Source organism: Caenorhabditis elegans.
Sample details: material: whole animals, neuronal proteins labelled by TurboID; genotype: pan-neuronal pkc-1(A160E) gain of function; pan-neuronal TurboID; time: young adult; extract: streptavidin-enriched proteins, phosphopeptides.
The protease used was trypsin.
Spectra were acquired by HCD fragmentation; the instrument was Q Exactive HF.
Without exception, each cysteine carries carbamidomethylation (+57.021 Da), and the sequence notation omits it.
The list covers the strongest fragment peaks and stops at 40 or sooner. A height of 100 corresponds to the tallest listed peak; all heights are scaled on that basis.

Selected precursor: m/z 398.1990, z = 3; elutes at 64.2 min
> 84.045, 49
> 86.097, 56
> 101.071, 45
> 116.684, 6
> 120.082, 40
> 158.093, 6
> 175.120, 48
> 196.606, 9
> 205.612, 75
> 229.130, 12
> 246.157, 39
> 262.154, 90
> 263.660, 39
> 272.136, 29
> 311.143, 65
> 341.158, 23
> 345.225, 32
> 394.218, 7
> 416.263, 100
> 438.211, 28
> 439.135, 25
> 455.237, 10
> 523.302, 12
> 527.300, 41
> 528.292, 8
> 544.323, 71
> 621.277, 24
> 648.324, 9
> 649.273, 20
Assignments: Imm-Q-NH3 = 84.045, Imm-L/I = 86.097, Imm-Q = 101.071, y1-NH3 = 158.093, y1 = 175.120, y2-NH3 = 229.130, y2 = 246.157, b2 = 272.136, b3-H3PO4 = 341.158, y3 = 345.225, y4 = 416.263, b4-H3PO4 = 438.211, b3 = 439.135, y5-NH3 = 527.300, y5 = 544.323, a5 = 621.277, b5 = 649.273
Likeliest peptide: DRS[Phospho]PIQAVAR
Chance of being right: 99%
PTMs: phosphorylation on S3; Calculated monoisotopic mass: 1191.5761 Da; Precursor mass error: -0.8 ppm; Source protein: 63 kDa sperm flagellar membrane protein (CELE_ZC247.1, G5EBP5); Taxon: Caenorhabditis elegans; Precursor neutral mass: 1191.575 Da; Order taken from the database: D1-R2, P4-I5